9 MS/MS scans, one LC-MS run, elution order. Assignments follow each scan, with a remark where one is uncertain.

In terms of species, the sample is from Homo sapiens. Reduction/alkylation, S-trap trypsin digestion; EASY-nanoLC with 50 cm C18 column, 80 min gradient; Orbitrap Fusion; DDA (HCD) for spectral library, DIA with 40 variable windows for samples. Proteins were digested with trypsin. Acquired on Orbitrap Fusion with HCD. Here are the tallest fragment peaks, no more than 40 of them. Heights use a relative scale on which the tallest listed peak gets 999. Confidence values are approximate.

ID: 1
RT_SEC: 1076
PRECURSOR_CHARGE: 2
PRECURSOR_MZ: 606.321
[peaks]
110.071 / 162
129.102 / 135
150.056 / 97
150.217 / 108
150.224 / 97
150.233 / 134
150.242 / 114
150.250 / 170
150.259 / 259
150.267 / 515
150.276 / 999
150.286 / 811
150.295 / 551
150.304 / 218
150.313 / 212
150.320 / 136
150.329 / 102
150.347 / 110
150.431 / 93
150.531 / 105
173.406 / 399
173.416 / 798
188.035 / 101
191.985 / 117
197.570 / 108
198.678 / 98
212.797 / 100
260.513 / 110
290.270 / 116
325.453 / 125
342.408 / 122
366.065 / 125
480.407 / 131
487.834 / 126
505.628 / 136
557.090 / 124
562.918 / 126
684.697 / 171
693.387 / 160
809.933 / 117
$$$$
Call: no reliable match
Precursor neutral mass: 1210.627 Da

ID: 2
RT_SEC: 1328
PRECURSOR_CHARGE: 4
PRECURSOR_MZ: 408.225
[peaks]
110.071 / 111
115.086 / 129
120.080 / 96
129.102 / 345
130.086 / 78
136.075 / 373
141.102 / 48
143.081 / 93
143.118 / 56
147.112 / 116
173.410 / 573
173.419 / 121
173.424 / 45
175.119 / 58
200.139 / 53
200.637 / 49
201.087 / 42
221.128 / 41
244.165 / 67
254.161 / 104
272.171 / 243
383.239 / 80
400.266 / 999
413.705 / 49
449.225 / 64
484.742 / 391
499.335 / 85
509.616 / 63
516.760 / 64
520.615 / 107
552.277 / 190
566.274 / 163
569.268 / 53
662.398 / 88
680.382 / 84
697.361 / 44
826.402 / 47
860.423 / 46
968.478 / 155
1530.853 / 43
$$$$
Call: AAEKRPAEDYVPRK, 90%
Bonds covered: 5 of 13
Precursor neutral mass: 1628.871 Da
Stretches of unproven order: E3-D9, P12-R13
Ion assignments: 115.086 -> a2, 129.102 -> y1-H2O, 130.086 -> y1-NH3, 136.075 -> immonium Y, 143.081 -> b2, 147.112 -> y1, 200.637 -> y3²⁺, 201.087 -> internal AE, 254.161 -> internal RP, 383.239 -> y3-NH3, 400.266 -> y3, 484.742 -> b9²⁺, 499.335 -> y4, 566.274 -> b10²⁺, 662.398 -> y5, 968.478 -> b9

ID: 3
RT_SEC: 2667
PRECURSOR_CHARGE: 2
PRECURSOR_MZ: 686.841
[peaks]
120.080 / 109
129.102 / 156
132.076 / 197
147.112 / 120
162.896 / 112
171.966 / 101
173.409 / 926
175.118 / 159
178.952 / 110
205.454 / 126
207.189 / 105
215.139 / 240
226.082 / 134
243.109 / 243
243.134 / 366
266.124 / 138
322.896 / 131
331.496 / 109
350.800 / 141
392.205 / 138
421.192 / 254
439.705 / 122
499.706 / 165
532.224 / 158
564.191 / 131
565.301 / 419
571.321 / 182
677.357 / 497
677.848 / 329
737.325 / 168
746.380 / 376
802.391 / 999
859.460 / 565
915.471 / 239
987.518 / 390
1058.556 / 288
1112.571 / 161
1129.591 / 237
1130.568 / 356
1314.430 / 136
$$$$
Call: NQTNLPTENVDK, 85%
Bonds covered: 4 of 11
Precursor neutral mass: 1371.667 Da
Stretches of unproven order: N1-Q2, T3-N4, P6-D11
Ion assignments: 129.102 -> y1-H2O, 147.112 -> y1, 226.082 -> b2-NH3, 243.109 -> b2, 802.391 -> y7, 915.471 -> y8, 1112.571 -> y10-H2O, 1130.568 -> y10
Likely interfering peptide: ELAAQLNEEAKR (2+), giving 175.118 -> y1, 243.134 -> b2, 746.380 -> y6, 859.460 -> y7, 987.518 -> y8, 1058.556 -> y9, 1129.591 -> y10

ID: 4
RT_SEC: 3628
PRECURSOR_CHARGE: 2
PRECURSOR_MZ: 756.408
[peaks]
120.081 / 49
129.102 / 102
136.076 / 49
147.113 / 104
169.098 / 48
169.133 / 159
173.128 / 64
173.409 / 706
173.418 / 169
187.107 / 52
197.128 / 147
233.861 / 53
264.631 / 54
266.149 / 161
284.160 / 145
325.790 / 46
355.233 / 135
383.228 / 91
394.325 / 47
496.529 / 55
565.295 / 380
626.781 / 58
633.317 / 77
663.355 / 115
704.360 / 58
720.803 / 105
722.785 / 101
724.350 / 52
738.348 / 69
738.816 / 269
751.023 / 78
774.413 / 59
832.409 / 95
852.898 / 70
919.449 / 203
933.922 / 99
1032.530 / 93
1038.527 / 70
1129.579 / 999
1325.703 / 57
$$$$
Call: VSPVPLSGAAAGTEQK, 99%
Bonds covered: 9 of 15
Precursor neutral mass: 1510.801 Da
Stretches of unproven order: V1-S2, G8-A9, A11-Q15
Ion assignments: 129.102 -> y1-H2O, 147.113 -> y1, 169.098 -> b2-H2O, 169.133 -> internal PV-CO, 187.107 -> b2, 197.128 -> internal PV, 266.149 -> b3-H2O, 284.160 -> b3, 355.233 -> a4, 383.228 -> b4, 565.295 -> y12²⁺, 633.317 -> y6, 663.355 -> y14²⁺, 704.360 -> y7, 832.409 -> y9, 919.449 -> y10, 1032.530 -> y11, 1129.579 -> y12, 1325.703 -> y14

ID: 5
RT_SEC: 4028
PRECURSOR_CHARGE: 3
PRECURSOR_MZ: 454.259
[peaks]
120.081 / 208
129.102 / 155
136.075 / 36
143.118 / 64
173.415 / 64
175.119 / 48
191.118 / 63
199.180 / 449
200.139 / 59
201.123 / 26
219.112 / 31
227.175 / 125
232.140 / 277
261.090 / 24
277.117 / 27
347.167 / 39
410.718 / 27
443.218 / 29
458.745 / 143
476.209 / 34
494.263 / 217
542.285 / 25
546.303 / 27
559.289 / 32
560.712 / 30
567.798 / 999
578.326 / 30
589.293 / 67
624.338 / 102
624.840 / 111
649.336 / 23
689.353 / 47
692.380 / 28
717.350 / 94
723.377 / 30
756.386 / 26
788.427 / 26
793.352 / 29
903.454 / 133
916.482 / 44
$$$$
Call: unassigned
Precursor neutral mass: 1359.755 Da

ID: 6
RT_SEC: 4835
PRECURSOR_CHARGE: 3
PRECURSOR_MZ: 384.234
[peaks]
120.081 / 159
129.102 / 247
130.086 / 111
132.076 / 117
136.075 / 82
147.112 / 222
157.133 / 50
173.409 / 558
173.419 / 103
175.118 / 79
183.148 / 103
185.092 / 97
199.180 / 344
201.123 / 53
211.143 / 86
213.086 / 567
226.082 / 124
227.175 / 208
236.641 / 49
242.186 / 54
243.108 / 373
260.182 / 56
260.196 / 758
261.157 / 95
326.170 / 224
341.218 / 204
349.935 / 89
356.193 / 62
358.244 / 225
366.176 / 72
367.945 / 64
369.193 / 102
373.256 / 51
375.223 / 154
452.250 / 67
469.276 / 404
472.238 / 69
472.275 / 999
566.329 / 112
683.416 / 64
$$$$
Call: LINQPLPDLK, 99%
Bonds covered: 8 of 9
Precursor neutral mass: 1149.680 Da
Stretches of unproven order: none
Ion assignments: 129.102 -> y1-H2O, 130.086 -> y1-NH3, 147.112 -> y1, 183.148 -> internal PL-CO, 185.092 -> internal PD-CO, 199.180 -> a2, 211.143 -> internal PL, 213.086 -> internal PD, 227.175 -> b2, 236.641 -> y4²⁺, 242.186 -> y2-H2O, 243.108 -> internal NQ, 260.196 -> y2, 326.170 -> internal LPD, 341.218 -> b3, 356.193 -> internal INQ, 375.223 -> y3, 452.250 -> b4-NH3, 469.276 -> b4, 472.275 -> y4, 566.329 -> b5

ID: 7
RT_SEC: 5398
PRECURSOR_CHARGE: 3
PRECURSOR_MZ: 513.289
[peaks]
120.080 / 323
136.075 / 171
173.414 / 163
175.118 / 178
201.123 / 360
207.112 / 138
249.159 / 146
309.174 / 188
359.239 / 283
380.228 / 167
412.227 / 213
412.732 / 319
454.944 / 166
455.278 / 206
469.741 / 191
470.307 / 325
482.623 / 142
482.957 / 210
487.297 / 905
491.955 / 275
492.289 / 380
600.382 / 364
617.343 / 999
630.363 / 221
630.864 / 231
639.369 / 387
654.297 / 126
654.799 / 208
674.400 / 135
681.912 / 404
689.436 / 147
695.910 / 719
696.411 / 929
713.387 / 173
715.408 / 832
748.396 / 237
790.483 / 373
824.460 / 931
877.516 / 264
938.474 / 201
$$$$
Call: not identified
Precursor neutral mass: 1536.845 Da

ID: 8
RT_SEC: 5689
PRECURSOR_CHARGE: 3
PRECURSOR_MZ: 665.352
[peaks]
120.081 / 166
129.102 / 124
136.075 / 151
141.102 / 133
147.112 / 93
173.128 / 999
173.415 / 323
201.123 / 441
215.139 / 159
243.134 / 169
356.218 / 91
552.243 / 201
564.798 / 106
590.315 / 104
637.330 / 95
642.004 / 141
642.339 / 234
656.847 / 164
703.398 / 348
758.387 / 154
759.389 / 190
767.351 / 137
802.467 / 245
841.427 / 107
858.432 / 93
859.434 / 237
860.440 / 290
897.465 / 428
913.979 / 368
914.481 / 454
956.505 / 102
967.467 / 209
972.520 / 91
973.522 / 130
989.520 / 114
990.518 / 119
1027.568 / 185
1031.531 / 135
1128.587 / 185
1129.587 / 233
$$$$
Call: SILAMHAQDPQVLDQLSK, 90%
Bonds covered: 6 of 17
Precursor neutral mass: 1993.034 Da
Stretches of unproven order: S1-I2, L3-D9, P10-Q11, D14-S17
Ion assignments: 129.102 -> y1-H2O, 147.112 -> y1, 173.128 -> a2, 201.123 -> b2, 590.315 -> y5, 703.398 -> y6, 802.467 -> y7, 897.465 -> y16²⁺, 967.467 -> b9

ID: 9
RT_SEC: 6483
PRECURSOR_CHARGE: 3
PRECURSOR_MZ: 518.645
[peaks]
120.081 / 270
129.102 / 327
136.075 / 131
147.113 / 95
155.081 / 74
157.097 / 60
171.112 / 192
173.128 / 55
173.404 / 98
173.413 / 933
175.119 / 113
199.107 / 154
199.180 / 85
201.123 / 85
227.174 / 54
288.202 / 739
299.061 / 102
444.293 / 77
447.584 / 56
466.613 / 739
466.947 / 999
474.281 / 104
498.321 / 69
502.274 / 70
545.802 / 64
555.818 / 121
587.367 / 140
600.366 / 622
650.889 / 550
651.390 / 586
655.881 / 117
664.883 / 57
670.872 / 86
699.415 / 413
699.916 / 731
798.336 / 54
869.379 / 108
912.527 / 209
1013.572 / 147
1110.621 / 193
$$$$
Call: GVPTGFILPIRDIR, 90%
Bonds covered: 6 of 13
Precursor neutral mass: 1552.913 Da
Stretches of unproven order: G1-V2, G5-F6, I7-D12
Ion assignments: 120.081 -> immonium F, 129.102 -> a2, 157.097 -> b2, 175.119 -> y1, 288.202 -> y2, 466.613 -> y12³⁺, 466.947 -> y12³⁺ isotope, 498.321 -> y8²⁺, 600.366 -> y10²⁺, 650.889 -> y11²⁺, 651.390 -> y11²⁺ isotope, 699.415 -> y12²⁺